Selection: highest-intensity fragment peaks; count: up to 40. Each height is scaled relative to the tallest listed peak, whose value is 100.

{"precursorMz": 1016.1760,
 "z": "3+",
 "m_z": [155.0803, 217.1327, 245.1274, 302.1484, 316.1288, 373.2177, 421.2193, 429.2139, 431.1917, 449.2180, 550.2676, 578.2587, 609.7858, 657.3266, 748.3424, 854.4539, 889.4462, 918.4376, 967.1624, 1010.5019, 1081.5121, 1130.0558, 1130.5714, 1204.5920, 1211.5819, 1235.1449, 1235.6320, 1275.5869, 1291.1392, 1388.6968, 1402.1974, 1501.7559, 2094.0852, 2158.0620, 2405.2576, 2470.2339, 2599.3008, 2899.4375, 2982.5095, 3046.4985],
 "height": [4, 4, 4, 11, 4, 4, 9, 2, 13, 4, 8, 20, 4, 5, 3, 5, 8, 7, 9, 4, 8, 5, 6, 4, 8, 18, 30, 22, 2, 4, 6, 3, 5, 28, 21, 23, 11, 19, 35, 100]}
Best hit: FPGFEPLTPW(diox)ILDLLGHYAVM(ox)NNPTR
Estimated probability: 0.85
Could also be: another sequence or form 0.15
Mass error: +0.1 ppm
Explained intensity: 70%
Protein: Interleukin enhancer-binding factor 2 (ILF2, Q12905)
Organism: Homo sapiens
Stretches of unproven order: P6-L7, P9-D13, A19-V20, M21-N23, P24-R26
Assigned peaks:
a2 217.1327
b2 245.1274
b3 302.1484
y3 373.2177
a4 421.2193
int. PW(diox)I 429.2139
int. PGFE 431.1917
b4 449.2180
a5 550.2676
b5 578.2587
y10++ 609.7858
int. PW(diox)ILD 657.3266
y6 748.3424
b8 889.4462
y8 918.4376
p-NH3+++ 1010.5019
y9 1081.5121
y19++ 1130.0558
y11-CH4SO 1211.5819
y21++ 1235.1449
y11 1275.5869
y22-NH3++ 1291.1392
y13 1501.7559
y18 2158.0620
y21-CH4SO 2405.2576
y25 2899.4375
p 3046.4985

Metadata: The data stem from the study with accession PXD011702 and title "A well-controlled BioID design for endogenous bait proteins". In terms of species, the sample is from Homo sapiens. Conditions of this sample: strain: HCT116; material: cells; treatment: doxorubicin and biotin; dose: doxorubicin 1 µM; biotin 50 µM; time: 24 h; medium: McCoy's 5A with dialyzed FBS; extract: streptavidin enrichment of biotinylated proteins. The digestion used trypsin. Spectra from Q Exactive. Where isotope peaks gave a fragment's charge, it was converted to its singly charged m/z.